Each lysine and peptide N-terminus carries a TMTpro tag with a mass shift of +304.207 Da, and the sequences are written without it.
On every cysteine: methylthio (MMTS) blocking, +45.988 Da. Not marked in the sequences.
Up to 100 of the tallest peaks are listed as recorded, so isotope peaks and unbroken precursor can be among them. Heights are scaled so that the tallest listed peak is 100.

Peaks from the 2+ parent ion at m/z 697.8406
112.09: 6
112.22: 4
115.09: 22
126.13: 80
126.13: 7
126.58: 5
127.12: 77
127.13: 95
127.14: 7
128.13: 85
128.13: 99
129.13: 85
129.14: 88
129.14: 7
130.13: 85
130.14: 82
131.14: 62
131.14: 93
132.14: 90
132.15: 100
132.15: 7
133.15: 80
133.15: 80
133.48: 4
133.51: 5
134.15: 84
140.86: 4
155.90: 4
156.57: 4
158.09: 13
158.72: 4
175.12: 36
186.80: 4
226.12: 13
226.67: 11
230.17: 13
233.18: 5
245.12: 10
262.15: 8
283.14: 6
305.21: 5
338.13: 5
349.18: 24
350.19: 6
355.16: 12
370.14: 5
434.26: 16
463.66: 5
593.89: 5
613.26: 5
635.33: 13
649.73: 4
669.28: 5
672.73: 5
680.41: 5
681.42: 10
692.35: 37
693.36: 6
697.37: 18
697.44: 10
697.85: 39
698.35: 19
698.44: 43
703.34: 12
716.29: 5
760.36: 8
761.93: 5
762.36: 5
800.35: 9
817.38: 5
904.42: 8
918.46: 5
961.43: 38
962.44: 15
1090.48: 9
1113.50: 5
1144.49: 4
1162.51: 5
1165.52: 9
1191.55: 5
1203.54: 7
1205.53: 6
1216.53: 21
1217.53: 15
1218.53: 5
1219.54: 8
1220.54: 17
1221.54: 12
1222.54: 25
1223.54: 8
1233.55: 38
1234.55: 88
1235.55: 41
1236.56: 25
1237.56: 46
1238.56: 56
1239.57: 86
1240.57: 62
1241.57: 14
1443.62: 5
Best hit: EGSGGPQESSR, confident, 99%
Elemental formula: C49[13C]7H92N16[15N]2O23 | Monoisotopic mass: 1393.6758 Da | Mass error: -6.6 ppm | Share of listed intensity explained: 67% | Cleavages seen: 8 of 10 | Organism: Homo sapiens | Stretches of unproven order: P6-E8
Ion assignments:
175.12 → y1
262.15 → y2
349.18 → y3
703.34 → y6
760.36 → y7
817.38 → y8
904.42 → y9
961.43 → y10
434.26 → b1
635.33 → b4
692.35 → b5
158.09 → y1-NH3
245.12 → y2-NH3
800.35 → y8-NH3
1203.54 → b10-NH3
697.85 → precursor(2+)
283.14 → GPQ internal
355.16 → PQE internal
112.09 → immonium R-NH3
305.21 → whole tag
126.13 → reporter
126.13 → reporter
127.12 → reporter
127.13 → reporter
127.14 → reporter
128.13 → reporter
128.13 → reporter
129.13 → reporter
129.14 → reporter
129.14 → reporter
130.13 → reporter
130.14 → reporter
131.14 → reporter
131.14 → reporter
132.14 → reporter
132.15 → reporter
132.15 → reporter
133.15 → reporter
133.15 → reporter
134.15 → reporter
350.19 → y3 13C
693.36 → b5 13C
698.35 → precursor(2+) 13C
962.44 → y10 13C

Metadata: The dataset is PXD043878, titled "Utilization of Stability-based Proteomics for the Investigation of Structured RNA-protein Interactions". Sampled organism(s): Homo sapiens. Digestion protease: trypsin. Acquisition details: instrument Orbitrap Exploris 480, fragmentation HCD.